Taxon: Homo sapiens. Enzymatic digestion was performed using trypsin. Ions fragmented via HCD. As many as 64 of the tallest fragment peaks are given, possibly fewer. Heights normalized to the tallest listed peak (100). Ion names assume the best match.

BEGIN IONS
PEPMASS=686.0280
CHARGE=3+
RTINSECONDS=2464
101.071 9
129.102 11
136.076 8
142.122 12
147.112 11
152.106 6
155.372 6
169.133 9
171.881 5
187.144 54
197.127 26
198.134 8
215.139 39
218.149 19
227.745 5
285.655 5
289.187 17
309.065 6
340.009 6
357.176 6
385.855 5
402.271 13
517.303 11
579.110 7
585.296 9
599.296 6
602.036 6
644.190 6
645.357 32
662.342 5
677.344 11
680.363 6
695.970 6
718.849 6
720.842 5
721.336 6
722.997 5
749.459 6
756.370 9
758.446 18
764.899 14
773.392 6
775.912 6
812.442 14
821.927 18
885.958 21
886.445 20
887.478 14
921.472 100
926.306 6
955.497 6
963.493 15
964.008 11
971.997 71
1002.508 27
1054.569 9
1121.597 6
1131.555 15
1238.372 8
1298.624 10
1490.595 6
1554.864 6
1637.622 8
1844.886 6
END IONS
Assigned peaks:
- 101.071: imm. Q
- 129.102: y1-H2O+
- 147.112: y1+
- 187.144: a2+
- 197.127: b2-H2O+
- 215.139: b2+
- 218.149: y2+
- 289.187: y3+
- 357.176: LQD internal
- 402.271: y4+
- 517.303: y5+
- 585.296: b10++
- 645.357: y6+
- 680.363: precursor-NH3+++
- 758.446: y7+
- 764.899: y13++
- 812.442: b7+
- 821.927: y14++
- 885.958: y15++
- 887.478: y8+
- 921.472: y16++
- 955.497: b17++
- 963.493: y17-NH3++
- 971.997: y17++
- 1002.508: y9+
- 1054.569: b9+
- 1131.555: y10+
- 1298.624: b11+
Call: LTAQNRQLEDELQDLAAK [near certain]
Calculated monoisotopic mass: 2055.0596 Da
Matched intensity: 71%
Order not fixed by the main ion series: R6-Q7